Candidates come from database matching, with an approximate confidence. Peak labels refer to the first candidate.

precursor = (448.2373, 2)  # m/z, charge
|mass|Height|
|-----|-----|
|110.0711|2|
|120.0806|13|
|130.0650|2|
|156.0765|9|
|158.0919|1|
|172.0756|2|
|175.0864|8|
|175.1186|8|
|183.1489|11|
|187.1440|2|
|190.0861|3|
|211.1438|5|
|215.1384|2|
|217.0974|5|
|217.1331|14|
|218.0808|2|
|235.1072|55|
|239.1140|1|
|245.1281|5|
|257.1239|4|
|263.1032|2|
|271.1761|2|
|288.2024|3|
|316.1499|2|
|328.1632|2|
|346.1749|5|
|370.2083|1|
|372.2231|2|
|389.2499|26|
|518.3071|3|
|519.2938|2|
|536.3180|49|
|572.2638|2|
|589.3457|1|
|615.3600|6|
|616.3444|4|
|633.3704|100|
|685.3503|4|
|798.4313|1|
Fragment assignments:
y1+	175.1186
y2+	288.2024
y3+	389.2499
y4+	536.3180
y5+	633.3704
b2+	263.1032
y1-NH3+	158.0919
y2-NH3+	271.1761
y3-NH3+	372.2231
y4-H2O+	518.3071
y4-NH3+	519.2938
y5-H2O+	615.3600
y5-NH3+	616.3444
a2+	235.1072
int TI-CO	187.1440
int TI	215.1384
int FP-CO	217.1331
int FP	245.1281
int PFT-H2O	328.1632
int PFT	346.1749
Imm-F	120.0806
Peptide call: DFPFTIR
Certainty: high, 99%
Modifications: none
Chemical formula: C43H62N10O11
Calculated mass: 894.4600 Da
Error: +0.1 ppm
Matched intensity: 83%
Neutral mass: 894.460 Da
Residues the ladder does not order: D1-F2

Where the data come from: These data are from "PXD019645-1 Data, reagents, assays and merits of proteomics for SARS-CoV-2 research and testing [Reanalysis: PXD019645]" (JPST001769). Enzymatic digestion was performed using trypsin. MS/MS acquired on Orbitrap Fusion Lumos.